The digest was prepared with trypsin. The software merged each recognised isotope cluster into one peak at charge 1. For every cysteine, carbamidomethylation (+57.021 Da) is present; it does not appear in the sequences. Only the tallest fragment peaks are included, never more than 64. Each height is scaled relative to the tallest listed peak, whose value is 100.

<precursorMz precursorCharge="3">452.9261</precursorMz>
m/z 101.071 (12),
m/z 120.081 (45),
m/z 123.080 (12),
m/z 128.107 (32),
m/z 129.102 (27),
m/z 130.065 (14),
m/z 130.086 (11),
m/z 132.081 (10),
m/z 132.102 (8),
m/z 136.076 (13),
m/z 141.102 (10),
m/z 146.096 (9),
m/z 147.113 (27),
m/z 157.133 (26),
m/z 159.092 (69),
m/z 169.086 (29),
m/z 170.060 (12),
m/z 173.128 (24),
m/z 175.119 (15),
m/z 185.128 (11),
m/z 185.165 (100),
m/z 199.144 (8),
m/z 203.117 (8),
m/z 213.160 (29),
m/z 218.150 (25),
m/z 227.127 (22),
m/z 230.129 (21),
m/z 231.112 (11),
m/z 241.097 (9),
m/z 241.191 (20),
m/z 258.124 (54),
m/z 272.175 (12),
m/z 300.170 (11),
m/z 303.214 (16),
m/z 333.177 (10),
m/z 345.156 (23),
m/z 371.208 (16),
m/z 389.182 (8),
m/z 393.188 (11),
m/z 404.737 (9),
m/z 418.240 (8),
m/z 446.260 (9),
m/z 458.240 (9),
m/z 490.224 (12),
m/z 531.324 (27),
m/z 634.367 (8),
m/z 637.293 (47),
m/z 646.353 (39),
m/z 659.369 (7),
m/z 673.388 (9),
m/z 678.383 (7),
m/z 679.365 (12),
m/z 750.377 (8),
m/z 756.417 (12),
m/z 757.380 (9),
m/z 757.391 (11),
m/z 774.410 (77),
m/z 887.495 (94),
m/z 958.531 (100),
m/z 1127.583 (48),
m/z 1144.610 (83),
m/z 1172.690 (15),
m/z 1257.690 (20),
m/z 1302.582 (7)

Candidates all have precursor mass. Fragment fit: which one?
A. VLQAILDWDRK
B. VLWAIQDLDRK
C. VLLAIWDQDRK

Answer: B

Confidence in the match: 0.99
Interpreted peaks:
Q immonium: 101.071
y1-H2O: 129.102
y1-NH3: 130.086
y1: 147.113
internal AI-CO: 157.133
W immonium: 159.092
internal AI: 185.128
a2: 185.165
b2: 213.160
internal WA-CO: 230.129
internal WA: 258.124
internal LW-CO: 272.175
internal LW: 300.170
y2: 303.214
internal LWA: 371.208
y3: 418.240
y4: 531.324
y5: 646.353
y6-NH3: 757.380
y6: 774.410
y7: 887.495
y8: 958.531
y9-NH3: 1127.583
y9: 1144.610
y10: 1257.690